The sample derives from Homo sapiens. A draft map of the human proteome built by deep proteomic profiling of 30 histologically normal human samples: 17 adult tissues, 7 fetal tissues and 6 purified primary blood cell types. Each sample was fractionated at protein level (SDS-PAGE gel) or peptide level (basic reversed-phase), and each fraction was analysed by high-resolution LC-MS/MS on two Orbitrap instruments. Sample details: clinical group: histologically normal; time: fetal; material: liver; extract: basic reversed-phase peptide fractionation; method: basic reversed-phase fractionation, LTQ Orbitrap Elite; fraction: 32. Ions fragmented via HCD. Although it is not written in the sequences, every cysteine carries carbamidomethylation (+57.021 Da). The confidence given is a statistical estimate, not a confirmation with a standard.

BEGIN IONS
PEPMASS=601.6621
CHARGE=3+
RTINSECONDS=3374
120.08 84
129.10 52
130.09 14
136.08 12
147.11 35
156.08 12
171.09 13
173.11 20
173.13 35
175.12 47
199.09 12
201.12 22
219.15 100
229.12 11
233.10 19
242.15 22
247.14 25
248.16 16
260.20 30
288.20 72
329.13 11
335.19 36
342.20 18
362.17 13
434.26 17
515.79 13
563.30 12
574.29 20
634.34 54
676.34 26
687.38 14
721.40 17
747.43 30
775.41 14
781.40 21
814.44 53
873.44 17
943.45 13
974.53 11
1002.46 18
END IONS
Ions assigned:
147.11 → y1+
248.16 → y2+
335.19 → y3+
434.26 → y4+
563.30 → y5+
634.34 → y6+
747.43 → y7+
721.40 → y13++
247.14 → b2+
362.17 → b3+
129.10 → y1-H2O+
130.09 → y1-NH3+
219.15 → a2+
201.12 → internal EV-CO
229.12 → internal EV
120.08 → F immonium
Top hit: FVDPNKQNLIAEVSTK
Chance of being right: 99%
Mods: none; Error: +3.9 ppm; Intensity explained: 50%; Bonds covered: 9 of 15; Protein match: Carbamoyl-phosphate synthase [ammonia], mitochondrial (CPS1, P31327); Protein positions: 192-207; Taxon: Homo sapiens; Observed mass: 1801.964 Da; Order taken from the database: F1-V2, P4-L9